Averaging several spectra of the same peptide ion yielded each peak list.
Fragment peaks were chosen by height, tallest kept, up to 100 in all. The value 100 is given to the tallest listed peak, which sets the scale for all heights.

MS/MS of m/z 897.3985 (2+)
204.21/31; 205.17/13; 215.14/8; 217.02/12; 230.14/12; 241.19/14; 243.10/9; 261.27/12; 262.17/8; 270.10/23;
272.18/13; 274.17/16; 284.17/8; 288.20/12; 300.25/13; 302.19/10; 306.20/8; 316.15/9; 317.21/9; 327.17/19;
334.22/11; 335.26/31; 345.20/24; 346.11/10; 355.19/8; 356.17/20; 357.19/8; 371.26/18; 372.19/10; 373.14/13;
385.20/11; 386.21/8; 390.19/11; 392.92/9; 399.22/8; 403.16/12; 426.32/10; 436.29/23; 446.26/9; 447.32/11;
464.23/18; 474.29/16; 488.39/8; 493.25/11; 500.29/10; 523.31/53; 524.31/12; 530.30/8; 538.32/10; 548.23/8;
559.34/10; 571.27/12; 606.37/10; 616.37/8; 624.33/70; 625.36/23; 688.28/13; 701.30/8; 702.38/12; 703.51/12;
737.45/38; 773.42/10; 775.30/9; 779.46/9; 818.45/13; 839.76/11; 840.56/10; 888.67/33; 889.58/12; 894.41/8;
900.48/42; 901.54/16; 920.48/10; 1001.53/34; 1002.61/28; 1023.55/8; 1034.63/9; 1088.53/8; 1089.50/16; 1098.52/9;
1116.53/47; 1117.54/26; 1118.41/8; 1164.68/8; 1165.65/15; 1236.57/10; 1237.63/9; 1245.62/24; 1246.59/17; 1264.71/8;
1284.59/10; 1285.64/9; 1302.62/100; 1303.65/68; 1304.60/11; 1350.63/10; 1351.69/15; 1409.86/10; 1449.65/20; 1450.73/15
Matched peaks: y2 = 204.21, b3-H2O = 270.10, b3 = 288.20, a4 or y3-H2O = 317.21, b4-H2O = 327.17, y3 = 335.26, b4 = 345.20, y4 = 436.29, a5 = 464.23, b5-H2O = 474.29, y5 = 523.31, y5 isotope = 524.31, y6-H2O = 606.37, y6 = 624.33, y6 isotope = 625.36, y7 = 737.45, b8-H2O = 775.30, y15^2 = 818.45, prec-H2O^2 = 888.67, b9 = 894.41, y8 = 900.48, y8 isotope = 901.54, y9 = 1001.53, y10-H2O = 1098.52, y10 = 1116.53, y10 isotope = 1117.54, y11 = 1245.62, y11 isotope = 1246.59, y12-H2O = 1284.59, y12 = 1302.62, y12 isotope = 1303.65, y13 = 1449.65, y13 isotope = 1450.73
Proposed sequence: ASEGFGEDTYLTSTMGK
Certainty: 99%
PTMs: none; Theoretical neutral mass: 1792.7825 Da; Backbone bonds with an ion: 14 of 16; Source protein: Periplasmic beta-glucosidase (bglX, P33363); Location: 170-186; Protein's organism: Escherichia coli; Order not fixed by the main ion series: A1-S2, G16-K17

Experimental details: Derived from Escherichia coli. Dissociation method: HCD. Low-resolution MS/MS; allow 0.5 m/z on fragment masses.